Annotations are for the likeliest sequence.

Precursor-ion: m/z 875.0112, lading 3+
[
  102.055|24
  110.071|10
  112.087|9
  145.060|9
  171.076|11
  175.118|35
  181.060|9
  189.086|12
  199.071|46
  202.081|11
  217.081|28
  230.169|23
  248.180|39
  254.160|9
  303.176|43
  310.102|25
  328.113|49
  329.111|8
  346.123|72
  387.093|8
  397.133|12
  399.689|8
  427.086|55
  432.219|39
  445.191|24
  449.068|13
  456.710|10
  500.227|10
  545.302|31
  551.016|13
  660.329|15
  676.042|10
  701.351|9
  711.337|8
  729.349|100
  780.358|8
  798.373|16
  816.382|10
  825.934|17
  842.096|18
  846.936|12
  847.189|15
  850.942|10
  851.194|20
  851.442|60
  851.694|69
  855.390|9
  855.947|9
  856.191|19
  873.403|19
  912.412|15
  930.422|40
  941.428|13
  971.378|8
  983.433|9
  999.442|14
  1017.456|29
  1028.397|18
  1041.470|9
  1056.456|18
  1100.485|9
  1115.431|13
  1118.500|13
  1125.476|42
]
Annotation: 729.349 (b6), 346.123 (b3), 427.086 (int. GSS(ph)D), 328.113 (b3-H2O), 199.071 (b2-H2O), 303.176 (y2), 1125.476 (b10-H3PO4), 930.422 (y9-H3PO4), 432.219 (y3), 175.118 (y1), 545.302 (y4), 1017.456 (y10-H3PO4), 217.081 (b2), 102.055 (a1), 445.191 (b4), 873.403 (y8-H3PO4), 1056.456 (b9), 1028.397 (y9), 660.329 (y5), 941.428 (b8), 1115.431 (y10), 1118.500 (y11-H3PO4), 189.086 (a2), 202.081 (int. SGG), 816.382 (y7-H3PO4), 701.351 (a6), 254.160 (int. RP), 145.060 (int. SG), 112.087 (imm. R-NH3), 971.378 (y8), 711.337 (b6-H2O)
ID: (ac)-SSEVQRPDDS(ph)PSTSGGSS(ph)DIEQR
Confidence: 70%
Other possibilities: (ac)-SSEVQRPDDS(ph)PSTSGGS(ph)SDIEQR (25%)
These differ only in where the modification sits.
Organism: Danio rerio

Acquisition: Biological source: Danio rerio. The study asks how loss of the fatty acid elongase elovl6 rewires lipid and glucose metabolism in zebrafish liver. Livers of wild-type and elovl6 knockout fish (three fish pooled per sample, three samples per genotype) were analysed by transcriptomics, TMT proteomics and TMT phosphoproteomics. These runs are high-pH fractions of one TMT-labelled, phosphopeptide-enriched pool holding both genotypes. Proteins were cut into peptides with trypsin. Setup: Q Exactive Plus, HCD.